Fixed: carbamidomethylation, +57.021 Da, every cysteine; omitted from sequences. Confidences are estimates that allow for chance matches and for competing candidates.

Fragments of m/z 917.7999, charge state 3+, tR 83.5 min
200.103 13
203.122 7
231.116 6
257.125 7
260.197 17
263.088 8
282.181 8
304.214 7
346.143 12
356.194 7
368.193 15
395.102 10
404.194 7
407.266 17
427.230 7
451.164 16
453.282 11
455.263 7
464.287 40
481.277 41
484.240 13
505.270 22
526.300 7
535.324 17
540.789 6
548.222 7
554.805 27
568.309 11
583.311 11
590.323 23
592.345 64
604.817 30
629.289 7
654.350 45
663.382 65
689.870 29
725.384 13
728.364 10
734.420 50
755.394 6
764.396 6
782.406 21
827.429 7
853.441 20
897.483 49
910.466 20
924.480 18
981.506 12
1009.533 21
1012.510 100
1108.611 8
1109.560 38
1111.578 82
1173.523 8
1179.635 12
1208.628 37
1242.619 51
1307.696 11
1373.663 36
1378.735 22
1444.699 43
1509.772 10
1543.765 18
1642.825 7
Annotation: 260.197 y2 +IK, 407.266 y3 +F, 464.287 y4 +G, 535.324 y5 +A, 592.345 y6 +G, 663.382 y7 +A, 734.420 y8 +A, 897.483 y9 +Y, 1012.510 y10 +D, 1111.578 y11 +V, 1242.619 y12 +M, 1373.663 y13 +M, 1444.699 y14 +A, 1543.765 y15 +V, 1642.825 y16 +V, 200.103 b3 +GAA, 368.193 b5 +PA, 481.277 b6 +L, 568.309 b7 +S, 782.406 b9 +DV, 853.441 b10 +A, 924.480 b11 +A, 981.506 b12 +G, 1109.560 b13 +Q, 1208.628 b14 +V, 1307.696 b15 +V, 1378.735 b16 +A, 1509.772 b17 +M, 764.396 b9-H2O, 453.282 a6, 203.122 internal MV-CO, 231.116 internal MV, 257.125 internal AGQ, 263.088 internal MM, 282.181 internal PAL, 346.143 internal MVD, 356.194 internal AGQV, 484.240 internal PALSD, 583.311 internal PALSDV
Possible sequences:
  GAAPALSDVAAGQVVAMMVDYAAGAGFIK, 99%
Modifications: none
Elemental formula: C122H195N31O37S2
Calculated mass: 2750.3772 Da
Precursor mass error: +0.3 ppm
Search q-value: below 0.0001
From protein: Probable extra-cytoplasmic solute receptor (H16_B1280, Q0K1Q4)
Position in protein: 190-218
Order not fixed by the main ion series: G1-A3, P4-A5, D8-V9, I28-K29

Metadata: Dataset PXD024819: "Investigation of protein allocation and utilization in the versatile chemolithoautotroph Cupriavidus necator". Organism(s): Cupriavidus necator H16. Experimental condition: strain: H16 (DSM 428); genome: GCA_000009285.2; material: whole cells; setting: chemostat steady state; medium: minimal medium, ammonium limitation (fructose carbon source); dilution rate: 0.25 per hour. The digesting enzyme was trypsin. These are HCD spectra acquired on Q Exactive HF.